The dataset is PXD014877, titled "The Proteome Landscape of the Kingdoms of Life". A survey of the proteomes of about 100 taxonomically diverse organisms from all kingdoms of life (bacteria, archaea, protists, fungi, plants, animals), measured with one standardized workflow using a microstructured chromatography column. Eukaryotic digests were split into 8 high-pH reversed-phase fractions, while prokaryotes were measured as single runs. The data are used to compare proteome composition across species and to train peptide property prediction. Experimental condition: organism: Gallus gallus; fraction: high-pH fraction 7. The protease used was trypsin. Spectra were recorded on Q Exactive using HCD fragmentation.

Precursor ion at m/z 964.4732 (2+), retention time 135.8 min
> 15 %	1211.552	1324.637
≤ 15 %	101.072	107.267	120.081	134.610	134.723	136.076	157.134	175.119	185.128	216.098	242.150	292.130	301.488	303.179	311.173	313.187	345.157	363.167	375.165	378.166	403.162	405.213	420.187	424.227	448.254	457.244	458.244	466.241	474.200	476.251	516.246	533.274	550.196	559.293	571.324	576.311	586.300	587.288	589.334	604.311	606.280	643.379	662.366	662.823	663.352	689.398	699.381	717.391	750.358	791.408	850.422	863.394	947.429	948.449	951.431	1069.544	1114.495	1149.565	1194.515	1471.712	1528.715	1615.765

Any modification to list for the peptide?
Yes. Modification entry: carbamidomethylation on C10.

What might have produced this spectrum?
ALQSGFLPYC[+57.0215]EPVYQR
Estimated confidence: 0.99

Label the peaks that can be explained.
175.119 (y1), 303.179 (y2), 466.241 (y3), 662.366 (y5), 791.408 (y6), 951.431 (y7), 1114.495 (y8), 1211.552 (y9), 606.280 (y9++), 1324.637 (y10), 662.823 (y10++), 1471.712 (y11), 1528.715 (y12), 1615.765 (y13), 185.128 (b2), 313.187 (b3), 457.244 (b5), 604.311 (b6), 717.391 (b7), 1194.515 (y9-NH3), 863.394 (y14-H2O++), 586.300 (b6-H2O), 587.288 (b6-NH3), 699.381 (b7-H2O), 157.134 (a2), 576.311 (a6), 689.398 (a7), 216.098 (int. QS), 242.150 (int. LQ), 292.130 (int. YQ), 405.213 (int. SGFL), 420.187 (int. QSGF), 550.196 (int. PYC[+57.0215]E), 101.072 (Q immonium), 120.081 (F immonium), 136.076 (Y immonium)

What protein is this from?
Transportin-1 (TNPO1, Q92973, Homo sapiens), residues 604 to 619; the same sequence is also encoded elsewhere (other genes: 17).